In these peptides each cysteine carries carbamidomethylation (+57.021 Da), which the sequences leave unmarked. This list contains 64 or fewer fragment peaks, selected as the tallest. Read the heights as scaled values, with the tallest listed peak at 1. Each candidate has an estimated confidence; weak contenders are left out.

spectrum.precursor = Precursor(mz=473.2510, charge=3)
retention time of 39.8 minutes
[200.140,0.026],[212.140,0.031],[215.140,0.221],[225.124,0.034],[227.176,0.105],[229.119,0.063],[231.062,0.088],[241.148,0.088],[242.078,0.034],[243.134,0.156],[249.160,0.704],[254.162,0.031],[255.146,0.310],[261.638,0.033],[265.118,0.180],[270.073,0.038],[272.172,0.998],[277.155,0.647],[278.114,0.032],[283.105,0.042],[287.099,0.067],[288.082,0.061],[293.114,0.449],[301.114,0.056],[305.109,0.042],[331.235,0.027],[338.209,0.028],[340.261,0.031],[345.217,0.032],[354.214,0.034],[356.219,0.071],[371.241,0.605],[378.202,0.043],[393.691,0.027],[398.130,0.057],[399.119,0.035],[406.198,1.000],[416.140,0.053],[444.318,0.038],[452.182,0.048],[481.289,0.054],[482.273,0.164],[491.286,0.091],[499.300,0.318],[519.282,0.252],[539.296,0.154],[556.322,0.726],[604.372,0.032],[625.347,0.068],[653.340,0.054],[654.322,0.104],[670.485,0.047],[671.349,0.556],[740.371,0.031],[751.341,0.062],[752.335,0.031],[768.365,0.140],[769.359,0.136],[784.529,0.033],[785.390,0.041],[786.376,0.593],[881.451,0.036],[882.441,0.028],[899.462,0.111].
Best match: IYELLN[Deamidated]N[Deamidated]GQVPR
Match confidence: 99%
Alternatives: -
Elemental formula: C63H100N16O21
Monoisotopic mass: 1416.7249 Da
Cleavages seen: 9 of 11
From protein: Arylphorin-like (LOC113516215, A0ABM3N0F0)
Species: Galleria mellonella
Precursor neutral mass: 1416.731 Da
Residues whose order the peaks leave open: I1-Y2, P11-R12
What each peak is:
[200.140,0.026] ?,[212.140,0.031] ?,[215.140,0.221] EL-CO internal,[225.124,0.034] EL-H2O internal,[227.176,0.105] LL internal,[229.119,0.063] LN[Deamidated] internal,[231.062,0.088] N[Deamidated]N[Deamidated] internal,[241.148,0.088] ?,[242.078,0.034] ?,[243.134,0.156] EL internal,[249.160,0.704] a2,[254.162,0.031] y2-H2O,[255.146,0.310] y2-NH3,[261.638,0.033] ?,[265.118,0.180] YE-CO internal,[270.073,0.038] ?,[272.172,0.998] y2,[277.155,0.647] b2,[278.114,0.032] ?,[283.105,0.042] ?,[287.099,0.067] ?,[288.082,0.061] N[Deamidated]N[Deamidated]G internal,[293.114,0.449] YE internal,[301.114,0.056] N[Deamidated]GQ internal,[305.109,0.042] ?,[331.235,0.027] ?,[338.209,0.028] ELL-H2O internal,[340.261,0.031] ?,[345.217,0.032] ?,[354.214,0.034] y3-NH3,[356.219,0.071] ELL internal,[371.241,0.605] y3,[378.202,0.043] a3,[393.691,0.027] y7++,[398.130,0.057] ?,[399.119,0.035] ?,[406.198,1.000] b3,[416.140,0.053] N[Deamidated]N[Deamidated]GQ internal,[444.318,0.038] ?,[452.182,0.048] ?,[481.289,0.054] y4-H2O,[482.273,0.164] y4-NH3,[491.286,0.091] a4,[499.300,0.318] y4,[519.282,0.252] b4,[539.296,0.154] y5-NH3,[556.322,0.726] y5,[604.372,0.032] ?,[625.347,0.068] ?,[653.340,0.054] ?,[654.322,0.104] y6-NH3,[670.485,0.047] ?,[671.349,0.556] y6,[740.371,0.031] ?,[751.341,0.062] ?,[752.335,0.031] ?,[768.365,0.140] ?,[769.359,0.136] ?,[784.529,0.033] ?,[785.390,0.041] ?,[786.376,0.593] y7,[881.451,0.036] ?,[882.441,0.028] y8-NH3,[899.462,0.111] y8.

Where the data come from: Sample organism: Galleria mellonella. Recorded for this sample: material: saliva; time: larva; medium: beeswax. Protease: trypsin. Data acquired on Q Exactive HF.